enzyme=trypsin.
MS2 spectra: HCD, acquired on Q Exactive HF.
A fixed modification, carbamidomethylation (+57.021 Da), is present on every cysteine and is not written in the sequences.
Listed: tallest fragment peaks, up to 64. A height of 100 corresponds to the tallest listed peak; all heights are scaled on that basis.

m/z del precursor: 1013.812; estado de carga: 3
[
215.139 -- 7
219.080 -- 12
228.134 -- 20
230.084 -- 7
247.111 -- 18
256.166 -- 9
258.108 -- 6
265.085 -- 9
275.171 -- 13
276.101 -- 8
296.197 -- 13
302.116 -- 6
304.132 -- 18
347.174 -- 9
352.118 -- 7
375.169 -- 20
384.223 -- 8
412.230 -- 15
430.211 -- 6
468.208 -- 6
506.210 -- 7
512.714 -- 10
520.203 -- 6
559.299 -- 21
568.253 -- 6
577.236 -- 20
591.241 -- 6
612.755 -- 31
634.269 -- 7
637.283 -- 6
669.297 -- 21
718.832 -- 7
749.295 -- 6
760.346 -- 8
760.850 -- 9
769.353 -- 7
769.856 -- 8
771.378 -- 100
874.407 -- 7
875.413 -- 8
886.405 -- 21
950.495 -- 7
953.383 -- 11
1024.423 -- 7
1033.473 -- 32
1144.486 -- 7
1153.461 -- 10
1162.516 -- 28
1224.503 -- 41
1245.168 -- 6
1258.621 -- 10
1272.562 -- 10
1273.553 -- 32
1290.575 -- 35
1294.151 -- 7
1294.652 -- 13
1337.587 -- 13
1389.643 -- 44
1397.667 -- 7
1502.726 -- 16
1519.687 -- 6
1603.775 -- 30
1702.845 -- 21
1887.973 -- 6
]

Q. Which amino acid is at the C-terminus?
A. Lysine (K).

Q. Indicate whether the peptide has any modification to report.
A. Yep: oxidation on M2.

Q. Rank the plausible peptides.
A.
#1 VM[Oxidation]GAMQDGFAEAIVTLVQEFDPDFHAGK, probability 0.99

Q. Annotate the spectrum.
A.
TL internal	215.14
VQ internal	228.13
b2	247.11
QE internal	258.11
y3	275.17
M[Oxidation]GA internal	276.10
b3	304.13
a4	347.17
b4	375.17
y4	412.23
b5	506.21
QEFD internal	520.20
y5	559.30
PDFHA internal	568.25
b6	634.27
y11-NH3 2+	637.28
b7	749.30
y7	771.38
y8	886.41
b9	953.38
b10	1024.42
y9	1033.47
b11	1153.46
y10	1162.52
b12	1224.50
y11-H2O	1272.56
y11-NH3	1273.55
y11	1290.58
b13	1337.59
y12	1389.64
y13	1502.73
b15-H2O	1519.69
y14	1603.78
y15	1702.85